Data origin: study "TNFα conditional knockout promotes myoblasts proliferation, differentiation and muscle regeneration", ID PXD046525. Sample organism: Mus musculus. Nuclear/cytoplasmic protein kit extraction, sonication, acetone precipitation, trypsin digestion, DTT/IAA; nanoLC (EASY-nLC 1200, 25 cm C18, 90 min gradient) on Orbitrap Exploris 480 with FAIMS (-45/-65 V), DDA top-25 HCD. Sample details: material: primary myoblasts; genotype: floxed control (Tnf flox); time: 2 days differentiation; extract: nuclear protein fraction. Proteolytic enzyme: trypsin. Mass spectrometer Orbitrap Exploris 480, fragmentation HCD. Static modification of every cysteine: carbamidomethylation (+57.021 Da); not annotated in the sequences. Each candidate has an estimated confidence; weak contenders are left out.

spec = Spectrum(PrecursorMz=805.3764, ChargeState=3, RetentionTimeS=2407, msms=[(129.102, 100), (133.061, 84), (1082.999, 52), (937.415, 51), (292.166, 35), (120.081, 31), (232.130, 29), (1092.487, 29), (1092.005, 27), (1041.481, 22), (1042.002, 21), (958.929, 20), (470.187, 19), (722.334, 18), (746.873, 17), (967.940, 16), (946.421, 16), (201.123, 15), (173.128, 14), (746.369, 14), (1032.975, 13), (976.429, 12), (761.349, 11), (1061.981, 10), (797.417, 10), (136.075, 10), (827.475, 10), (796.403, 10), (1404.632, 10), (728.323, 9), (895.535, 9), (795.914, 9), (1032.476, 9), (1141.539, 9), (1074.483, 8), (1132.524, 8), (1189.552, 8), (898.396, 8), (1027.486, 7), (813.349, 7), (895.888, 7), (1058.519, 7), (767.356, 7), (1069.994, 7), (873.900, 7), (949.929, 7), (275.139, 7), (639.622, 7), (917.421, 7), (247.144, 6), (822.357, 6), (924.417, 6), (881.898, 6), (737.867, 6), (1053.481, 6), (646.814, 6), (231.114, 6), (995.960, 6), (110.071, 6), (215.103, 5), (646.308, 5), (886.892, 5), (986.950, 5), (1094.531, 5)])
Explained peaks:
  110.07 imm H
  120.08 imm F
  133.06 y1+
  136.08 imm Y
  173.13 internal SL-CO
  201.12 internal SL
  215.10 y2-NH3+
  232.13 y2+
  275.14 b2-NH3+
  292.17 b2+
  470.19 internal PDEQ
  722.33 y7-NH3+
  761.35 b6+
  873.90 b15++
  917.42 b16++
  958.93 b17-H2O++
  967.94 b17++
  1032.48 b18-H2O++
  1032.98 b18-NH3++
  1041.48 b18++
  1053.48 y19-NH3++
  1058.52 b9+
  1061.98 y19++
  1083.00 b19-H2O++
  1092.01 b19++
  1132.52 b20-H2O++
  1141.54 b20++
  1189.55 b10+
Candidate: YKPDEQPSLMPHHDASTFTVN (prob. 99%)
Theoretical neutral mass: 2413.1009 Da | Error: +2.7 ppm | Explained intensity: 52% | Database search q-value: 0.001 | Source protein: Procollagen-lysine,2-oxoglutarate 5-dioxygenase 1 (Plod1, Q9R0E2) | Position in protein: 646-666 | Species: Mus musculus | Observed mass: 2413.107 Da | Specificity: one end was not made by the enzyme